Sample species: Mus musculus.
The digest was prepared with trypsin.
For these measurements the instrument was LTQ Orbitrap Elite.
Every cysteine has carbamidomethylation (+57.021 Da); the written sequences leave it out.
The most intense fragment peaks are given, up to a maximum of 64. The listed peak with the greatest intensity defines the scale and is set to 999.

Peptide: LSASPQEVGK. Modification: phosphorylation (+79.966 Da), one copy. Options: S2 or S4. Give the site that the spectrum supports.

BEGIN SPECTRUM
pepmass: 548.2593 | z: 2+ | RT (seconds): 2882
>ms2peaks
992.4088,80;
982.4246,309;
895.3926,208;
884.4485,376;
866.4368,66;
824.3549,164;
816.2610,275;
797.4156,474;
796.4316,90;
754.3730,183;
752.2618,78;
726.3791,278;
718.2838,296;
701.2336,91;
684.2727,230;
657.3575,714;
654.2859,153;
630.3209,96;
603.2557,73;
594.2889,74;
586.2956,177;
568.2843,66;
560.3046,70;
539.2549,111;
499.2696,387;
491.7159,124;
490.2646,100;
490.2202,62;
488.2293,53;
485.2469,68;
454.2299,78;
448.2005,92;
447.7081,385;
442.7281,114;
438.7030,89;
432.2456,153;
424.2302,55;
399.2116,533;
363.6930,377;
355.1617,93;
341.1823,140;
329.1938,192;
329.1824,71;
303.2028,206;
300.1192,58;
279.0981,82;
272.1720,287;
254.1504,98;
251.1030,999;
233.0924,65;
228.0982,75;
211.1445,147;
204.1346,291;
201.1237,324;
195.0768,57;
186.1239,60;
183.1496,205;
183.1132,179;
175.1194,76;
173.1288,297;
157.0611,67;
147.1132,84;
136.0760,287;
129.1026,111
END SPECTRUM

A fit to b2 at 201.1237, y7 at 824.3549 and y8 at 895.3926 is obtained with S4 and not with S2. The peptide is LSAS(ph)PQEVGK; the site is S4.

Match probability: 99%
Annotation: y1 at 147.1132 | y2 at 204.1346 | y3 at 303.2028 | y4 at 432.2456 | y5 at 560.3046 | y6 at 657.3575 | y6++ at 329.1824 | y7 at 824.3549 | y8 at 895.3926 | y8++ at 448.2005 | y9 at 982.4246 | y9++ at 491.7159 | b2 at 201.1237 | y1-H2O at 129.1026 | y2-H2O at 186.1239 | y7-H3PO4 at 726.3791 | y7-H3PO4++ at 363.6930 | y8-H3PO4 at 797.4156 | y8-H3PO4++ at 399.2116 | y9-H3PO4 at 884.4485 | y9-H3PO4++ at 442.7281 | b2-H2O at 183.1132 | b3-H2O at 254.1504 | b4-H3PO4 at 341.1823 | a2 at 173.1288 | precursor-H3PO4++ at 499.2696 | precursor-H2O++ at 539.2549 | int PQE at 355.1617 | int PQEV at 454.2299